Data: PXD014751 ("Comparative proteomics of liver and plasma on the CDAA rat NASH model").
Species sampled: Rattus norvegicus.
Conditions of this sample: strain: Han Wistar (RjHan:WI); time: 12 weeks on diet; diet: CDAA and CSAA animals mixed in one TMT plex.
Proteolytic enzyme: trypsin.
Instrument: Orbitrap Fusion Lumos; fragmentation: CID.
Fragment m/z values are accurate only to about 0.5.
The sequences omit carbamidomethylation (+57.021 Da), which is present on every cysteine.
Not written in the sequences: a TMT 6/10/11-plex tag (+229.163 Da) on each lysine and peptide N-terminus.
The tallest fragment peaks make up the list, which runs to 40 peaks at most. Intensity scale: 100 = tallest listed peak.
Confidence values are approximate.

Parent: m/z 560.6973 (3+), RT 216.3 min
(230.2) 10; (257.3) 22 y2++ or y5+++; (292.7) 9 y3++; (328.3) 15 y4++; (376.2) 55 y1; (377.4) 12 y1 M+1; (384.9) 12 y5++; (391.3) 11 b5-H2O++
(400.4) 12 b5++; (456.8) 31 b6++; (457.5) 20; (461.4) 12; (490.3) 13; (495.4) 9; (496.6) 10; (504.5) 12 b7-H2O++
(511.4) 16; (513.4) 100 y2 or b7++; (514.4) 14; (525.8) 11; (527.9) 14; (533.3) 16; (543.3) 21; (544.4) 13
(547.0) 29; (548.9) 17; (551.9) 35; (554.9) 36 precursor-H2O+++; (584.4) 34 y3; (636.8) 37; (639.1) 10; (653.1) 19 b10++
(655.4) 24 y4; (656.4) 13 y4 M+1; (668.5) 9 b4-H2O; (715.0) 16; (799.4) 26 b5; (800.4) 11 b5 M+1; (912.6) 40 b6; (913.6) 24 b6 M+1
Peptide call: LLETLLLAAHK [secure]
Chemical formula: C73[13C]8H140N16[15N]2O19
Monoisotopic mass: 1679.0751 Da
Bonds covered: 5 of 10
Protein: Glucokinase regulatory protein (Gckr, Q07071)
Species: Rattus norvegicus
Measured neutral mass: 1679.070 Da
Residues the ladder does not order: L1-L5, A9-H10